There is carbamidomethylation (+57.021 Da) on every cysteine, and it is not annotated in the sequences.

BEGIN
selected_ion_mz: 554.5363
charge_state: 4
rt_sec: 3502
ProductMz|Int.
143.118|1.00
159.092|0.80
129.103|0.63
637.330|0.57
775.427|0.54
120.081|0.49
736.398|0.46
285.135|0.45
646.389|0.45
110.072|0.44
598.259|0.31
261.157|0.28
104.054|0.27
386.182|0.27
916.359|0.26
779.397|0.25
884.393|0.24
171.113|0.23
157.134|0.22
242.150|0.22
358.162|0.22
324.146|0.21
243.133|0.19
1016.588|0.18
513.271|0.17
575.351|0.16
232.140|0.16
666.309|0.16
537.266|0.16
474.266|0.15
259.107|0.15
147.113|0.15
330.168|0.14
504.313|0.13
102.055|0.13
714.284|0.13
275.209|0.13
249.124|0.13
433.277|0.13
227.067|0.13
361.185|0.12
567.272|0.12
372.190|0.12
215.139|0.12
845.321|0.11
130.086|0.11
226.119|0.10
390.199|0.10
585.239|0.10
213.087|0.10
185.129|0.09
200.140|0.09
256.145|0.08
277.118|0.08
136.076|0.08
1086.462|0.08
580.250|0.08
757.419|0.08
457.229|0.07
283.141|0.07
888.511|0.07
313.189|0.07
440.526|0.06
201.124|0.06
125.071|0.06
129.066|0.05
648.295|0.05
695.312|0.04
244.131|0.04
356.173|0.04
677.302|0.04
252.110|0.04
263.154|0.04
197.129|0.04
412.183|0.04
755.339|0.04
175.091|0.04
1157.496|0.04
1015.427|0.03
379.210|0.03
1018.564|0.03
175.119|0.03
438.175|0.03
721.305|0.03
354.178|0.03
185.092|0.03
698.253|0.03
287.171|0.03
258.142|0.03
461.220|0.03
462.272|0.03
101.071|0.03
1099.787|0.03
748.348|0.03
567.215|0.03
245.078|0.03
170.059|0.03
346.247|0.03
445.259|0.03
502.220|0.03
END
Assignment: GIFAHNDEMALGAIEAAASAKK
Match probability: 99%
Other candidates: none close
Formula: C96H155N27O31S
Error: +2.6 ppm
Explained intensity: 43%
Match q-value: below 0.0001
Observed mass: 2214.116 Da
Order not shown by the fragments: G1-I2, F3-D7, G12-A13
Explained peaks: immonium E (102.06), immonium M (104.05), immonium H (110.07), immonium F (120.08), y1-H2O (129.10), y1-NH3 (130.09), a2 (143.12), y1 (147.11), b2 (171.11), int ALG (242.15), y2 (275.21), int SAK (287.17), int ALGA (313.19), y3 (346.25), int FAH (356.17), y8-H2O²⁺ (379.21), y4 (433.28), int AHND (438.18), y5 (504.31), y6 (575.35), y7 (646.39), b7 (755.34), y8-H2O (757.42), y8 (775.43), y16-H2O²⁺ (779.40), b8 (884.39), y9 (888.51), b9 (1015.43), y11 (1016.59), b10 (1086.46)
Likely co-fragmented peptide: HFTPDPWLEFENK, charge 3, m/z 553.93; its peaks: y2 (261.16), b2 (285.14), b3 (386.18), y3 (390.20), y4 (537.27), b5 (598.26), y5 (666.31), b6 (695.31)

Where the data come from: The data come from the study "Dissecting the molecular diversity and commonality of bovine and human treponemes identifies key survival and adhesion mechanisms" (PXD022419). Conditions of this sample: material: cell pellet. Peptides were generated by digestion with trypsin. The instrument in this experiment was Q Exactive.